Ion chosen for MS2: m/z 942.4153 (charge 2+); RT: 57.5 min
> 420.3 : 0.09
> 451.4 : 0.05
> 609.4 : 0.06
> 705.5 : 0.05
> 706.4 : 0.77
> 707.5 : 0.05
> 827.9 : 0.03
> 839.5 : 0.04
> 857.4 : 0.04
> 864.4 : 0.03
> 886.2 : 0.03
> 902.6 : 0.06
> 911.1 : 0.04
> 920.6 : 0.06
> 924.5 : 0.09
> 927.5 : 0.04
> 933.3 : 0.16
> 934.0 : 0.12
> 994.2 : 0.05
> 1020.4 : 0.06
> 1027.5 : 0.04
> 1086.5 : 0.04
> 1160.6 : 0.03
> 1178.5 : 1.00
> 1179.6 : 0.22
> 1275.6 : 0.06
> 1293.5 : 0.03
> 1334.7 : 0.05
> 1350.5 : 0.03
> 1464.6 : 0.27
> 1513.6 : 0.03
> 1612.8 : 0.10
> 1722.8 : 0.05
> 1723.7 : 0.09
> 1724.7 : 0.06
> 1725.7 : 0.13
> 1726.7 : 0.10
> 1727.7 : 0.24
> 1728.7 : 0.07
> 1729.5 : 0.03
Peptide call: (+304.21)-DNGN(+0.98)GTYSC(+45.99)SYVPR
Posterior probability: 0.98
Modified residues: a TMTpro tag on the N-terminus, deamidation on N4 and methylthio (MMTS) blocking on C9; Elemental formula: C72[13C]7H119N19[15N]2O28S2; Mass error: +0.5 ppm; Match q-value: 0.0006; From protein: Filamin-A (FLNA, P21333); Residues: 725-738; Organism: Homo sapiens; Observed mass: 1882.816 Da; Order taken from the database: N2-G3, G5-T6, S8-Y11, P13-R14
Fragment ions: 420.3 b1; 706.4 b4; 707.5 b4 M+1; 839.5 y7-H2O; 857.4 y7; 864.4 b6; 933.3 p-H2O++; 1020.4 y8; 1027.5 b7; 1086.5 a8; 1160.6 y10-H2O; 1178.5 y10; 1179.6 y10 M+1; 1275.6 y11-H2O; 1293.5 y11; 1464.6 y13; 1513.6 b11; 1612.8 b12

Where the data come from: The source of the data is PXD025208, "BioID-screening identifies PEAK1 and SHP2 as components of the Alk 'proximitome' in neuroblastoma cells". The biological source of the sample is Homo sapiens. Conditions of this sample: strain: neuroblastoma cell line expressing inducible ALK-BirA*; material: cells; extract: streptavidin pull-down of biotinylated proteins. Digestion was done with trypsin. The instrument in this experiment was Orbitrap Fusion Lumos; ions were fragmented by CID. Fragment m/z values are accurate only to about 0.5.